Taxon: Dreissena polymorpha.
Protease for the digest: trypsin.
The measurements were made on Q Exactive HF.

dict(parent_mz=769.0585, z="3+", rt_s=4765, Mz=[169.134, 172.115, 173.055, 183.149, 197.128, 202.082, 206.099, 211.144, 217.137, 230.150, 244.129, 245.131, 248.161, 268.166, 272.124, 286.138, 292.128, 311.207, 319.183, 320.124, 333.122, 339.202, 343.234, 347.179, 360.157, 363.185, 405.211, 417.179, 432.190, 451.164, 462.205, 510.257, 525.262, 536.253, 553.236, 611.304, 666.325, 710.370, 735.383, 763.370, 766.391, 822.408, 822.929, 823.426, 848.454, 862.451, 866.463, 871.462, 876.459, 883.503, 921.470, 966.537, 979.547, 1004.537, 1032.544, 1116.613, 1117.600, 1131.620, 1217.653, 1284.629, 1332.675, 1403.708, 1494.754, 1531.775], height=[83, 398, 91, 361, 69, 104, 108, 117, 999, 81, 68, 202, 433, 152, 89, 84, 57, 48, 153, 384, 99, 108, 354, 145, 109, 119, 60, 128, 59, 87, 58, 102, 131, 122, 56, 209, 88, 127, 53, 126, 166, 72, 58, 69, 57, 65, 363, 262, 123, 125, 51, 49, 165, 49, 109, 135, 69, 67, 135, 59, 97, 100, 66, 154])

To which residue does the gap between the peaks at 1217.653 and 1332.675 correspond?
The spacing comes out at 115.022. That corresponds to aspartate (D), residue mass 115.027.

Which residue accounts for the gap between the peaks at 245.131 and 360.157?
The spacing comes out at 115.026. That corresponds to aspartate (D), residue mass 115.027.

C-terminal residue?
Lysine (K).

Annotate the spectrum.
| m/z | ion |
|---|---|
| 248.161 | y2 +TK |
| 363.185 | y3 +D |
| 510.257 | y4 +F |
| 611.304 | y5 +T |
| 710.370 | y6 +V |
| 866.463 | y8 +GV |
| 979.547 | y9 +I |
| 1116.613 | y10 +H |
| 1217.653 | y11 +T |
| 1332.675 | y12 +D |
| 1403.708 | y13 +A |
| 1531.775 | y15 +GA |
| 766.391 | y15²⁺ |
| 822.929 | y16²⁺ +I |
| 871.462 | y17²⁺ +P |
| 245.131 | b2 +MI |
| 360.157 | b3 +D |
| 417.179 | b4 +G |
| 230.150 | y2-H2O |
| 347.179 | y6-NH3²⁺ |
| 848.454 | y8-H2O |
| 862.451 | y17-H2O²⁺ |
| 217.137 | a2 |
| 763.370 | precursor-NH3³⁺ |
| 173.055 | int DG |
| 183.149 | int PI-CO |
| 211.144 | int PI |
| 268.166 | int PIG |
| 286.138 | int IDG |
| 320.124 | int DGF |
| 339.202 | int PIGA |
| 823.426 | y16²⁺ M+1 |

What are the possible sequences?
MIDGFPIGAADTHIGVVTFDTK
Chance of being right: 99%

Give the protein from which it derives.
Uncharacterized protein (DPMN_176532, A0A9D4E9N2), residues 329 to 350.